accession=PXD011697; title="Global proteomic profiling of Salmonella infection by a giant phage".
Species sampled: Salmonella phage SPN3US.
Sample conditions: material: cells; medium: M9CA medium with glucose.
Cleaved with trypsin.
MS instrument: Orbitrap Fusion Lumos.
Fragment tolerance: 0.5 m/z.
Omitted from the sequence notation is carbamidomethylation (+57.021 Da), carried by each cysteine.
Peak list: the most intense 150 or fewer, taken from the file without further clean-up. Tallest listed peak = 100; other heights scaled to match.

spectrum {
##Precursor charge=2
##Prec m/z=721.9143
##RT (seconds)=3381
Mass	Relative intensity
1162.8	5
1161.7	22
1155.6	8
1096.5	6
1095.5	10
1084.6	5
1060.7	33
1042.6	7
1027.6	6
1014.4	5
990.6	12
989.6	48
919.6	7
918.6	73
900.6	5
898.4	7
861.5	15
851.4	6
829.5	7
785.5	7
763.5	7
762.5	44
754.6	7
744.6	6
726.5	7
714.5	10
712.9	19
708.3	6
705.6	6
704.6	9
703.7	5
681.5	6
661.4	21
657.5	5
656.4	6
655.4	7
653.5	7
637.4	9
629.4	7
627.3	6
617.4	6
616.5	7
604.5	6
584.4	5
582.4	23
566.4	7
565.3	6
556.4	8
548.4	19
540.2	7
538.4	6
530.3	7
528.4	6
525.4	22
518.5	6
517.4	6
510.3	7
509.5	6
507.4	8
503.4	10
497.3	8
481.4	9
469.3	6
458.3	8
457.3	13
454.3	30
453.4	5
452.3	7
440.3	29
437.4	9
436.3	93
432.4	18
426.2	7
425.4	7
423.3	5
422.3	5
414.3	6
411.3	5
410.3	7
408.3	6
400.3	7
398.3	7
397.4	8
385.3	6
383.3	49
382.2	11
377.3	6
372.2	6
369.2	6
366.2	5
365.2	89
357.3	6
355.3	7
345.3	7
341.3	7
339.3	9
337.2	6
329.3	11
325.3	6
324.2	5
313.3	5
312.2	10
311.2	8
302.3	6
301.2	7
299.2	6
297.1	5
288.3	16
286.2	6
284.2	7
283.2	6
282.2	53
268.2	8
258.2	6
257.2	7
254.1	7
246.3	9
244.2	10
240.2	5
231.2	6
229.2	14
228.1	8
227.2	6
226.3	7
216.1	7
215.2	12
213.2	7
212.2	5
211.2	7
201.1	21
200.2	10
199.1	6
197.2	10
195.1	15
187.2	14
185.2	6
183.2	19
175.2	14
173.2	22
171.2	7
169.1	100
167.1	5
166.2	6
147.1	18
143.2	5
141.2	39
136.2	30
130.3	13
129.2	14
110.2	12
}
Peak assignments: 169.1 is b2, 436.3 is b5-H2O, 365.2 is b4-H2O, 918.6 is y10, 282.2 is b3, 383.3 is b4, 989.6 is y11, 762.5 is y8, 141.2 is a2, 1060.7 is y12, 454.3 is b5, 582.4 is b7, 525.4 is b6, 1161.7 is y13, 661.4 is y7, 712.9 is precursor-H2O++, 147.1 is y1, 432.4 is y4, 861.5 is y9, 229.2 is y2-NH3, 129.2 is y1-H2O, 990.6 is y11 13C, 503.4 is y5, 246.3 is y2, 437.4 is b5-H2O 13C, 507.4 is b6-H2O, 228.1 is y2-H2O, 497.3 is a6, 345.3 is y3, 919.6 is y10 13C, 1042.6 is y12-H2O, 763.5 is y8 13C, 355.3 is a4, 681.5 is b8, 414.3 is y4-H2O, 744.6 is y8-H2O, 604.5 is y6, 1162.8 is y13 13C, 900.6 is y10-H2O, 366.2 is b4-H2O 13C
Peptide: [Delta:H(2)C(2)]-AALTAAGVTGTASVVK
Probability: 0.90
Calculated monoisotopic mass: 1441.8140 Da
Precursor mass error: +0.0 ppm
Bonds covered: 14 of 15
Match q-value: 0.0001
Stretches of unproven order: A1-A2